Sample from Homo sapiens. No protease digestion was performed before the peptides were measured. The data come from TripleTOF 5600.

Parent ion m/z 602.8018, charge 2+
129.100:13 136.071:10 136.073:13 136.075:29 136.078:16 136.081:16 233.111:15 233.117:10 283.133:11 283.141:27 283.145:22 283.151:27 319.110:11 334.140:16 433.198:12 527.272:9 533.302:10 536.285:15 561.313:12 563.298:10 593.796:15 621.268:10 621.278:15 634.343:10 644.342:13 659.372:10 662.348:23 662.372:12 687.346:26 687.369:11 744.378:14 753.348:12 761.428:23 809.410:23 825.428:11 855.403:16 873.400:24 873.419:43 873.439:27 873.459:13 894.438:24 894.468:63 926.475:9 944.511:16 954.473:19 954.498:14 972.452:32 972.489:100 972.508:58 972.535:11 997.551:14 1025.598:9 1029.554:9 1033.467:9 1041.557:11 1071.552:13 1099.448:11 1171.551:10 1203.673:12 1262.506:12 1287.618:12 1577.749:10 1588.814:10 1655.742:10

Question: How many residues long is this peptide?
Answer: The peptide has 10 residues.

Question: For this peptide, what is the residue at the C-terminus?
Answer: D, aspartate.

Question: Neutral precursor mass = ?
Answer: Taking the proton mass 1.00728 off the m/z and then multiplying by 2 gives 1203.589 Da.

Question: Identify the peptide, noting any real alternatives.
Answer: YFTKFGEVVD (0.99)

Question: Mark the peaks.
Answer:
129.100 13 ?
136.071 10 ?
136.073 13 ?
136.075 29 immonium Y
136.078 16 ?
136.081 16 ?
233.111 15 y2
233.117 10 ?
283.133 11 ?
283.141 27 ?
283.145 22 a2
283.151 27 ?
319.110 11 ?
334.140 16 int FGE
433.198 12 ?
527.272 9 b9-H2O^2+
533.302 10 ?
536.285 15 b9^2+
561.313 12 ?
563.298 10 ?
593.796 15 parent-H2O^2+
621.268 10 ?
621.278 15 ?
634.343 10 ?
644.342 13 ?
659.372 10 ?
662.348 23 ?
662.372 12 ?
687.346 26 b5
687.369 11 ?
744.378 14 b6
753.348 12 ?
761.428 23 ?
809.410 23 ?
825.428 11 ?
855.403 16 b7-H2O
873.400 24 ?
873.419 43 b7
873.439 27 ?
873.459 13 ?
894.438 24 ?
894.468 63 y8
926.475 9 ?
944.511 16 ?
954.473 19 b8-H2O
954.498 14 ?
972.452 32 ?
972.489 100 b8
972.508 58 ?
972.535 11 ?
997.551 14 ?
1025.598 9 ?
1029.554 9 ?
1033.467 9 ?
1041.557 11 y9
1071.552 13 b9
1099.448 11 ?
1171.551 10 ?
1203.673 12 ?
1262.506 12 ?
1287.618 12 ?
1577.749 10 ?
1588.814 10 ?
1655.742 10 ?

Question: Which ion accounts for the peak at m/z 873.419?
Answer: Assignment for m/z 873.419: b7, i.e. the first 7 residues (YFTKFGE), charge 1+.

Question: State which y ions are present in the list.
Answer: y2, y8 and y9.

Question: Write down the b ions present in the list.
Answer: b5, b6, b7, b8 and b9.

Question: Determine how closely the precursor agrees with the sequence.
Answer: The expected m/z is 602.7979, making the error +6.5 ppm.